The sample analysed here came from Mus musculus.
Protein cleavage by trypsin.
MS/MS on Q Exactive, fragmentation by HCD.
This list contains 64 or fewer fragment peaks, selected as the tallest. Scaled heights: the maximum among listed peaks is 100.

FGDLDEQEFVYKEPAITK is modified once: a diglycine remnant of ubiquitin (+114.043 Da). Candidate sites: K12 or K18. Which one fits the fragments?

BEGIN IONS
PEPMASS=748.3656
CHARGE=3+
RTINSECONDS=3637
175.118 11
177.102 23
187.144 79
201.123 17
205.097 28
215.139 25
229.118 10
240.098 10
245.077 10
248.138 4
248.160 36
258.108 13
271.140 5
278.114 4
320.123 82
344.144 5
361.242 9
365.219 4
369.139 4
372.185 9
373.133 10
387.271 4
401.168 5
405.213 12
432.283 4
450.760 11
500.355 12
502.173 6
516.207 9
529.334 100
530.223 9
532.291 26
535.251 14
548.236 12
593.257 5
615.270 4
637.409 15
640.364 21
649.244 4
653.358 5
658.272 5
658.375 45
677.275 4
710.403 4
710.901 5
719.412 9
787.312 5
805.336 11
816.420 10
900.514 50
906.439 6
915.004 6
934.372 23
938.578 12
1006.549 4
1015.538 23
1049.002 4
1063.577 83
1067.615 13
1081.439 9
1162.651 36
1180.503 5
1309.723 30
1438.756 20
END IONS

The site of modification is K12; the peptide is FGDLDEQEFVYK[GG]EPAITK. The assignment to K12 agrees with y2 at 248.160, y5 at 529.334 and y6 at 658.375, while the assignment to K18 does not.

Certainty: confident, 99%
Annotation: {"248.160": "y2", "361.242": "y3", "432.283": "y4", "529.334": "y5", "658.375": "y6", "900.514": "y7", "450.760": "y7^2", "1063.577": "y8", "532.291": "y8^2", "1162.651": "y9", "1309.723": "y10", "1438.756": "y11", "205.097": "b2", "320.123": "b3", "548.236": "b5", "677.275": "b6", "805.336": "b7", "934.372": "b8", "1081.439": "b9", "1180.503": "b10", "1049.002": "b17^2", "640.364": "y6-18", "530.223": "b5-18", "177.102": "a2", "187.144": "internal IT-28", "201.123": "internal DL-28", "215.139": "internal IT", "229.118": "internal DL", "240.098": "internal EQ-18", "245.077": "internal DE", "258.108": "internal EQ", "344.144": "internal DLD", "372.185": "internal K[GG]E", "373.133": "internal DEQ", "401.168": "internal GDLD", "502.173": "internal DEQE", "535.251": "internal YK[GG]E"}